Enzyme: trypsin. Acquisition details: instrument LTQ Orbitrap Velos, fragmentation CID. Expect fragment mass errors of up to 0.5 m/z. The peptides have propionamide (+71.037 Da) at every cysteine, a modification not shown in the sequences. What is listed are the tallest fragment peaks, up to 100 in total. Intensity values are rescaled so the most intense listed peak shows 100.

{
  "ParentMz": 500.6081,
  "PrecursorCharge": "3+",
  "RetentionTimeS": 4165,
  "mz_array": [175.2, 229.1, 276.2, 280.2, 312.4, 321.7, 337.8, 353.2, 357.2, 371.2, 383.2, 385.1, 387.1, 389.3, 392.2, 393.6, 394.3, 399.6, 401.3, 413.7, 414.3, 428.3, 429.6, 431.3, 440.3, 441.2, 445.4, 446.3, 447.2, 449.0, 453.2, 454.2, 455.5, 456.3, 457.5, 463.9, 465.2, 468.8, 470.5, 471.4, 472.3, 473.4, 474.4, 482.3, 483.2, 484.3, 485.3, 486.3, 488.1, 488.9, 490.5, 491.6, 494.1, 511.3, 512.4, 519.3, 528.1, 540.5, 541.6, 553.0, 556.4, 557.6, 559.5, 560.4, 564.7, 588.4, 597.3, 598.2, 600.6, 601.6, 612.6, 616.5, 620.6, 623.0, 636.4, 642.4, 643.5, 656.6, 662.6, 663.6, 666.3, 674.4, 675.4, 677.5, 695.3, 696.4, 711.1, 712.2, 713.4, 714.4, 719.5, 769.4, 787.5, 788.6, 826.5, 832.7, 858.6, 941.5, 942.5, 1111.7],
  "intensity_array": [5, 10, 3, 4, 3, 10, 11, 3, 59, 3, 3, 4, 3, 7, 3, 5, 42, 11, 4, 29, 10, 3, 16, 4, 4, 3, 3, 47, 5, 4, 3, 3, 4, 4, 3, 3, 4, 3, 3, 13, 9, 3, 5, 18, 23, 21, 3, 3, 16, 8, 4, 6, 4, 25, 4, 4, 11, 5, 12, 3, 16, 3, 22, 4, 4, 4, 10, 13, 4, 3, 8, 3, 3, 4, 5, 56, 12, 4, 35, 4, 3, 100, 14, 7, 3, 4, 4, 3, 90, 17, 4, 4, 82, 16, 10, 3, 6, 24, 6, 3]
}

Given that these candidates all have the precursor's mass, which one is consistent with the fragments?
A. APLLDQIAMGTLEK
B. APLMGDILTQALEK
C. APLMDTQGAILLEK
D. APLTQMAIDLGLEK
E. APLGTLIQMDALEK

D, that is, APLTQMAIDLGLEK. Matches (b and y ions) = 8 for A, 9 for B, 8 for C, 19 for D and 9 for E.

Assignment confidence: 99%
Fragment assignments: 674.4: y6; 713.4: b7; 787.5: y7; 357.2: b7²⁺; 642.4: b6; 446.3: y4; 394.3: y7²⁺; 413.7: b8²⁺; 511.3: b5; 941.5: b9; 559.5: y5 or y10²⁺; 714.4: b7 isotope; 429.6: y8²⁺; 556.4: b11²⁺; 788.6: y7 isotope; 675.4: y6 isotope; 471.4: b9²⁺; 643.5: b6 isotope; 528.1: b10²⁺; 337.8: y6²⁺; 826.5: b8; 321.7: b6²⁺; 389.3: y3; 858.6: y8; 942.5: b9 isotope; 447.2: y4 isotope; 512.4: b5 isotope; 371.2: y3-H2O; 276.2: y2; 1111.7: b11; 428.3: y4-H2O; 383.2: b4